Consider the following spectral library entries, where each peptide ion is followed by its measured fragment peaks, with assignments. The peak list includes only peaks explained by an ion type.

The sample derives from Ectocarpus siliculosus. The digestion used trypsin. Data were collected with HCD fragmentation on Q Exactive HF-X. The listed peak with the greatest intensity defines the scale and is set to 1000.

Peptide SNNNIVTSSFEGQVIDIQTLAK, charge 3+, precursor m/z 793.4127
```
#1 186.087 | 188 [GQ internal]
#2 200.139 | 60 [y2-H2O]
#3 201.123 | 90 [y2-NH3]
#4 202.083 | 81 [b2]
#5 207.113 | 58 [SF-CO internal]
#6 218.150 | 122 [y2]
#7 228.134 | 53 [NI internal]
#8 229.094 | 70 [NN internal]
#9 229.119 | 53 [ID internal]
#10 235.108 | 60 [SF internal]
#11 277.119 | 95 [FE internal]
#12 285.156 | 59 [GQV internal]
#13 297.120 | 81 [EGQ-H2O internal]
#14 313.224 | 49 [y3-H2O]
#15 315.131 | 60 [EGQ internal]
#16 331.234 | 83 [y3]
#17 413.141 | 86 [b4-NH3]
#18 430.168 | 204 [b4]
#19 432.282 | 165 [y4]
#20 458.224 | 51 [DIQT internal]
#21 515.256 | 98 [a5]
#22 526.227 | 190 [b5-NH3]
#23 543.249 | 361 [b5]
#24 560.342 | 154 [y5]
#25 625.295 | 159 [b6-NH3]
#26 642.322 | 222 [b6]
#27 673.426 | 227 [y6]
#28 743.363 | 67 [b7]
#29 788.452 | 630 [y7]
#30 830.402 | 55 [b8]
#31 899.418 | 53 [b9-H2O]
#32 900.414 | 55 [b9-NH3]
#33 901.536 | 1000 [y8]
#34 917.434 | 57 [b9]
#35 1000.605 | 387 [y9]
#36 1128.671 | 55 [y10]
#37 1168.664 | 62 [y11-NH3]
#38 1185.687 | 196 [y11]
#39 1314.725 | 78 [y12]
```
ID confidence: 0.99

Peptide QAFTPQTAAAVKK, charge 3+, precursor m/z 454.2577
```
#1 101.071 | 212 [a1]
#2 120.081 | 840 [imm F]
#3 129.103 | 1000 [y1-H2O]
#4 130.087 | 209 [y1-NH3]
#5 147.113 | 441 [y1]
#6 275.208 | 344 [y2]
#7 430.209 | 188 [b4-H2O]
#8 445.313 | 122 [y4]
#9 457.277 | 381 [y9^2]
#10 516.351 | 223 [y5]
#11 587.386 | 164 [y6]
#12 688.435 | 304 [y7]
```
ID confidence: 0.99

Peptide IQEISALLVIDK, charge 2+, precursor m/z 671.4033
```
#1 101.072 | 53 [imm Q]
#2 102.056 | 48 [imm E]
#3 129.103 | 149 [y1-H2O]
#4 130.087 | 62 [y1-NH3]
#5 147.113 | 165 [y1]
#6 173.129 | 44 [IS-CO internal]
#7 201.124 | 122 [IS internal]
#8 214.155 | 92 [a2]
#9 225.124 | 378 [b2-NH3]
#10 229.118 | 66 [ID internal]
#11 230.114 | 51 [QE-CO internal]
#12 240.098 | 54 [QE-H2O internal]
#13 242.150 | 1000 [b2]
#14 258.109 | 207 [QE internal]
#15 262.140 | 223 [y2]
#16 272.160 | 85 [ISA internal]
#17 354.167 | 90 [b3-NH3]
#18 371.192 | 559 [b3]
#19 375.224 | 268 [y3]
#20 385.246 | 162 [ISAL internal]
#21 401.204 | 52 [EISA internal]
#22 474.293 | 213 [y4]
#23 587.378 | 149 [y5]
#24 605.856 | 196 [y11-H2O^2]
#25 625.320 | 50 [b6-NH3]
#26 700.464 | 100 [y6]
#27 771.499 | 105 [y7]
#28 858.531 | 376 [y8]
#29 971.615 | 176 [y9]
#30 1100.659 | 407 [y10]
#31 1211.692 | 62 [y11-NH3]
```
ID confidence: 0.99

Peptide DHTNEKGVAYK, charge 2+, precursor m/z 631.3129
```
#1 110.072 | 491 [imm H]
#2 129.103 | 401 [y1-H2O]
#3 130.086 | 180 [y1-NH3]
#4 136.076 | 72 [imm Y]
#5 147.113 | 377 [y1]
#6 225.098 | 183 [a2]
#7 239.115 | 59 [HT internal]
#8 253.093 | 1000 [b2]
#9 310.177 | 279 [y2]
#10 336.131 | 95 [b3-H2O]
#11 354.141 | 108 [b3]
#12 381.215 | 143 [y3]
#13 537.304 | 118 [y5]
#14 564.796 | 226 [y10-H2O^2]
#15 573.800 | 327 [y10^2]
#16 622.308 | 638 [prec-H2O^2]
#17 665.402 | 69 [y6]
#18 881.413 | 69 [b8]
#19 908.488 | 196 [y8]
#20 991.526 | 63 [y9-H2O]
#21 1009.536 | 335 [y9]
```
ID confidence: 0.99

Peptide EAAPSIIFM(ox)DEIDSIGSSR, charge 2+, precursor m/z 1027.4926
```
#1 173.092 | 190 [a2]
#2 175.119 | 338 [y1]
#3 201.087 | 188 [b2]
#4 256.131 | 172 [APS internal]
#5 262.151 | 232 [y2]
#6 272.125 | 146 [b3]
#7 280.165 | 374 [PSI-H2O internal]
#8 298.175 | 468 [PSI internal]
#9 406.204 | 579 [y4]
#10 411.262 | 290 [PSII internal]
#11 438.201 | 152 [b5-H2O]
#12 551.282 | 316 [b6-H2O]
#13 569.297 | 192 [b6]
#14 606.322 | 421 [y6]
#15 721.345 | 381 [y7]
#16 834.431 | 206 [y8]
#17 891.932 | 569 [y16^2]
#18 927.444 | 130 [y17^2]
#19 963.472 | 316 [y9]
#20 1078.503 | 478 [y10]
#21 1161.539 | 241 [y11-CH4SO]
#22 1225.532 | 422 [y11]
#23 1308.604 | 530 [y12-CH4SO]
#24 1372.603 | 1000 [y12]
#25 1421.686 | 330 [y13-CH4SO]
#26 1485.689 | 565 [y13]
#27 1782.854 | 124 [y16]
```
ID confidence: 0.99